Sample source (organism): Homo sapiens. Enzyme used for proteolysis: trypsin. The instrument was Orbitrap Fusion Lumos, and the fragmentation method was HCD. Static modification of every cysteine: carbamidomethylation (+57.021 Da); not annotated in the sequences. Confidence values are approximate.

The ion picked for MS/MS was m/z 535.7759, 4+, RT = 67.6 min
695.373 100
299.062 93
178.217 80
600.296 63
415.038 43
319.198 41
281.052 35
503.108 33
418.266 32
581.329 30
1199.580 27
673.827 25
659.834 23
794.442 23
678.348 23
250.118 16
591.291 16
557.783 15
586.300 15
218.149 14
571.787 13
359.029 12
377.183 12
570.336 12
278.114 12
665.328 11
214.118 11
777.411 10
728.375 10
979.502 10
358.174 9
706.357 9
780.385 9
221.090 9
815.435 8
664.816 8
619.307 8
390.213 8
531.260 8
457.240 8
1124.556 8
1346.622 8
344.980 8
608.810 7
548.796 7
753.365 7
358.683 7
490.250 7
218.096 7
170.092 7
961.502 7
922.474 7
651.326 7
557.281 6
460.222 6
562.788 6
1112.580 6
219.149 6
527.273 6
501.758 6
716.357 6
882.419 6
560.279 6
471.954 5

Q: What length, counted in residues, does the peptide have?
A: It contains 19 residues.

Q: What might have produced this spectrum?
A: DK[GG]VAGHSLGYGFVNYVTAK
Probability correct: 99%

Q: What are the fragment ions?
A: [(214.118, "internal VN"), (218.149, "y2"), (250.118, "internal NY-CO"), (278.114, "internal NY"), (319.198, "y3"), (358.174, "b2"), (377.183, "internal VNY"), (418.266, "y4"), (457.240, "b3"), (490.250, "b9++"), (571.787, "b10++"), (581.329, "y5"), (591.291, "b11-H2O++"), (600.296, "b11++"), (664.816, "b12-H2O++"), (665.328, "b18+++"), (673.827, "b12++"), (678.348, "y6-NH3"), (695.373, "y6"), (777.411, "y7-NH3"), (780.385, "b14++"), (794.442, "y7"), (922.474, "b8"), (979.502, "b9"), (1124.556, "b10-H2O"), (1199.580, "b11")]

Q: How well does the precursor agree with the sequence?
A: The deviation from the calculated m/z of 535.7760 is -0.2 ppm.

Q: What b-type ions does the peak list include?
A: b2, b3, b8, b9, b10, b11, b12, b14 and b18.

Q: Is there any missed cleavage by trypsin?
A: There are none.

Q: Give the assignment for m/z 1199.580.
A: m/z 1199.580 = b11; the first 11 residues (DKVAGHSLGYG), charge 1+.